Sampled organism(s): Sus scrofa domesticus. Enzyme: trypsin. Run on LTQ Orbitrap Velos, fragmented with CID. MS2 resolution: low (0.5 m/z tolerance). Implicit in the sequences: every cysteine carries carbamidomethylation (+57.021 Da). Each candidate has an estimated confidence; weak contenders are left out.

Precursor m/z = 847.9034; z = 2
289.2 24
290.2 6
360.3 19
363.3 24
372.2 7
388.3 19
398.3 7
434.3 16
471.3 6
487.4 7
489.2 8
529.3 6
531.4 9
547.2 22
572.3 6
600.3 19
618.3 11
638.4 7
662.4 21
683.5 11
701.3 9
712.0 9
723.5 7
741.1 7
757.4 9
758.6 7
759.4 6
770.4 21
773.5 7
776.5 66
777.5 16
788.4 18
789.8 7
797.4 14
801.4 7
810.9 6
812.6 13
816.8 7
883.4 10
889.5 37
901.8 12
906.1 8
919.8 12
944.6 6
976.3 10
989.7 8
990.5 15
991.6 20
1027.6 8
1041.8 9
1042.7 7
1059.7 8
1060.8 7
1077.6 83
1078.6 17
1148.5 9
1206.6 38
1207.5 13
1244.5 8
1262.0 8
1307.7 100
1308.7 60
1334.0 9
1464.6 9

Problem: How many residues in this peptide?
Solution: 16 residues in total.

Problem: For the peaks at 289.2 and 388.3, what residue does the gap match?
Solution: Between the peaks lies a gap of 99.1, matching valine (V), for which the residue mass is 99.1.

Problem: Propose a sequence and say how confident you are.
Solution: CAGVTESTINDLATSR, probability 99%

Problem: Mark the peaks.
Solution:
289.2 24 b3
290.2 6 ?
360.3 19 ?
363.3 24 y3
372.2 7 ?
388.3 19 b4
398.3 7 ?
434.3 16 y4
471.3 6 b5-H2O
487.4 7 ?
489.2 8 b5
529.3 6 y5-H2O
531.4 9 ?
547.2 22 ?
572.3 6 ?
600.3 19 b6-H2O
618.3 11 b6
638.4 7 ?
662.4 21 y6
683.5 11 ?
701.3 9 ?
712.0 9 ?
723.5 7 y14-H2O++
741.1 7 ?
757.4 9 ?
758.6 7 ?
759.4 6 ?
770.4 21 ?
773.5 7 ?
776.5 66 y7
777.5 16 y7 isotope
788.4 18 b8-H2O
789.8 7 ?
797.4 14 ?
801.4 7 ?
810.9 6 ?
812.6 13 ?
816.8 7 ?
883.4 10 ?
889.5 37 y8
901.8 12 ?
906.1 8 ?
919.8 12 ?
944.6 6 ?
976.3 10 ?
989.7 8 ?
990.5 15 y9
991.6 20 ?
1027.6 8 ?
1041.8 9 ?
1042.7 7 ?
1059.7 8 ?
1060.8 7 ?
1077.6 83 y10
1078.6 17 y10 isotope
1148.5 9 b11
1206.6 38 y11
1207.5 13 y11 isotope
1244.5 8 ?
1262.0 8 ?
1307.7 100 y12
1308.7 60 y12 isotope
1334.0 9 ?
1464.6 9 ?